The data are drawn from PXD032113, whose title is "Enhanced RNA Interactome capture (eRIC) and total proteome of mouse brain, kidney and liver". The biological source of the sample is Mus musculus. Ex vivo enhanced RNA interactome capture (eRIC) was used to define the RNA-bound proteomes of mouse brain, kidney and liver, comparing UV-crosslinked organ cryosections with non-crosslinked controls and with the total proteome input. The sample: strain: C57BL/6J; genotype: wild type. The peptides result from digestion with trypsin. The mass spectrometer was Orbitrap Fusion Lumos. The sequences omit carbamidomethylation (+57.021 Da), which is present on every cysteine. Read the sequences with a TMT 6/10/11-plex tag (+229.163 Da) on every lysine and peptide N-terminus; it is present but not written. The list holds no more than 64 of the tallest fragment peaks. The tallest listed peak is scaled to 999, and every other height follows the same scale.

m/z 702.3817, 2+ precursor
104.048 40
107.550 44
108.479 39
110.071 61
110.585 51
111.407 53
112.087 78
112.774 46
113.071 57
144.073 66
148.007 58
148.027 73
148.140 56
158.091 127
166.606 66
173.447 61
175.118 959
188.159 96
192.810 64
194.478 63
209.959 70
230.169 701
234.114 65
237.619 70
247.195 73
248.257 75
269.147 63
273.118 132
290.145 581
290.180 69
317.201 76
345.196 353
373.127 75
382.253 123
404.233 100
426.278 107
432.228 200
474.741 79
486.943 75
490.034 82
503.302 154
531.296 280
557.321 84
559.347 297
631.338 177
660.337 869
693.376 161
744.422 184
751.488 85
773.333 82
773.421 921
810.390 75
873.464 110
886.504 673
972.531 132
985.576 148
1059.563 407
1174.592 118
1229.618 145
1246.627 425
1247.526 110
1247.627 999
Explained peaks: 175.12 -> y(1), 290.15 -> y(2), 631.34 -> y(5), 744.42 -> y(6), 873.46 -> y(7), 972.53 -> y(8), 1059.56 -> y(9), 345.20 -> b(1), 432.23 -> b(2), 531.30 -> b(3), 660.34 -> b(4), 773.42 -> b(5), 886.50 -> b(6), 985.58 -> b(7), 158.09 -> y(1)-NH3, 273.12 -> y(2)-NH3, 317.20 -> a(1), 404.23 -> a(2), 503.30 -> a(3), 693.38 -> precursor-H2O(2+), 112.09 -> imm. R-NH3, 230.17 -> intact tag
Assignment: N[Deamidated]SVELLVEDR, probability 99%
Elemental formula: C57[13C]4H103N14[15N]O22
Calculated monoisotopic mass: 1402.7507 Da
Explained intensity: 63%
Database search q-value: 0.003
From protein: Filamin-B (Flnb, Q80X90)